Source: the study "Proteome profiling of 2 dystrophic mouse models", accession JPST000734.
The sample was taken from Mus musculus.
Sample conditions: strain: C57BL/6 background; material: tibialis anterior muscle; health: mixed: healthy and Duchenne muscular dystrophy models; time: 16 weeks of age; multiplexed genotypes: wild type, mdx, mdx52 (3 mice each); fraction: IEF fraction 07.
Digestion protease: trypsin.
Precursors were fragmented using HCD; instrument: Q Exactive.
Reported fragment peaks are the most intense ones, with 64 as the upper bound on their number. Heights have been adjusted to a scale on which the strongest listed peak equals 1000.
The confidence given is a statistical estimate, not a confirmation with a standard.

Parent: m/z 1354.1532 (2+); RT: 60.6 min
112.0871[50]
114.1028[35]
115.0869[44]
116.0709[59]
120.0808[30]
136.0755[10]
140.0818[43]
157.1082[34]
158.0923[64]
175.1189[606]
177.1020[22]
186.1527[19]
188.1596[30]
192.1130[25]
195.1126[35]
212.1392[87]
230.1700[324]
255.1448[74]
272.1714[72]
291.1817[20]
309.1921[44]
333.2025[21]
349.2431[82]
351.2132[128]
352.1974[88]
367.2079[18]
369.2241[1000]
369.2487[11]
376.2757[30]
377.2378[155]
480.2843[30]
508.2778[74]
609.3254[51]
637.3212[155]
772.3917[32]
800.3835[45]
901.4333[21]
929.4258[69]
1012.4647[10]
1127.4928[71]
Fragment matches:
175.1189	y1
272.1714	y2
369.2241	y3
377.2378	b1
508.2778	b2
637.3212	b3
800.3835	b4
929.4258	b5
157.1082	y1-H2O
158.0923	y1-NH3
255.1448	y2-NH3
351.2132	y3-H2O
352.1974	y3-NH3
1012.4647	b6-CH4SO
1127.4928	b7-CH4SO
349.2431	a1
480.2843	a2
609.3254	a3
772.3917	a4
901.4333	a5
195.1126	int PP
112.0871	immonium R-NH3
120.0808	immonium F
136.0755	immonium Y
230.1700	cleaved tag
Candidate: (tmt)-FMEYEM(ox)DLTFVGVVGM(ox)LDPPR
Confidence: good
Modifications: a TMT 6/10/11-plex tag on the N-terminus, oxidation on M6 and oxidation on M16 | Formula: C119[13C]4H188N25[15N]O36S3 | Calculated mass: 2706.2946 Da | Precursor error: -1.0 ppm | Intensity explained: 87% | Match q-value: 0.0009 | Protein match: Sarcoplasmic/endoplasmic reticulum calcium ATPase 1 (Atp2a1, Q8R429) | Protein positions: 584-604 | Taxon: Mus musculus | Observed mass: 2706.292 Da